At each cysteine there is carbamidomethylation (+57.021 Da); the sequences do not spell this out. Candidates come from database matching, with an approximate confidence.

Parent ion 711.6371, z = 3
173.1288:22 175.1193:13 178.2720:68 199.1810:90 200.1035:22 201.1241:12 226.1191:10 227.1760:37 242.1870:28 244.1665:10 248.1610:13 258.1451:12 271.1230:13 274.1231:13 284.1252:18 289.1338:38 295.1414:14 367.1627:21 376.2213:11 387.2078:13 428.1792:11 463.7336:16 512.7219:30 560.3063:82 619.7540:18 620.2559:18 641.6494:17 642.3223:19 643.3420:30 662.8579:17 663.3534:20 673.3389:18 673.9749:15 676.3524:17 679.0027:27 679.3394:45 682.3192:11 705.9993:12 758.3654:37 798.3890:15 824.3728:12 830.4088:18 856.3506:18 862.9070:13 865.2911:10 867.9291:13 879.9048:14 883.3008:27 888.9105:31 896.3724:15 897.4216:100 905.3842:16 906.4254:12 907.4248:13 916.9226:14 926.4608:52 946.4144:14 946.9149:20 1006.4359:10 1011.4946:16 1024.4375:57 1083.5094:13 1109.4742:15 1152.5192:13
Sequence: ILCKS[+79.9663]PQSDPADT[+79.9663]PTNTK (95%)
Formula: C82H139N23O37P2S | Mass error: -0.2 ppm | Bond coverage: 7 of 17 | Measured neutral mass: 2131.889 Da
Labelled peaks: a2 (199.1810), b2 (227.1760), y2 (248.1610), internal DPA (284.1252), b3 (387.2078), internal PQSD (428.1792), y9-H3PO4^2+ (463.7336), y9^2+ (512.7219), y5 (560.3063), y6-H3PO4 (643.3420), y7-H3PO4 (758.3654), y7 (856.3506), b7 (907.4248), y9-H3PO4 (926.4608), y9-H2O (1006.4359), b9-H3PO4 (1011.4946), y9 (1024.4375), b9 (1109.4742)

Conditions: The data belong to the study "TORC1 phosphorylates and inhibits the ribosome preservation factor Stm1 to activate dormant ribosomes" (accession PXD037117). Species in the dataset: Saccharomyces cerevisiae and Homo sapiens. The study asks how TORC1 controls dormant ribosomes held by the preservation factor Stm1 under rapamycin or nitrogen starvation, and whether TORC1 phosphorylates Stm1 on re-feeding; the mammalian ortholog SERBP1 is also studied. MS instrument: Orbitrap Fusion Lumos.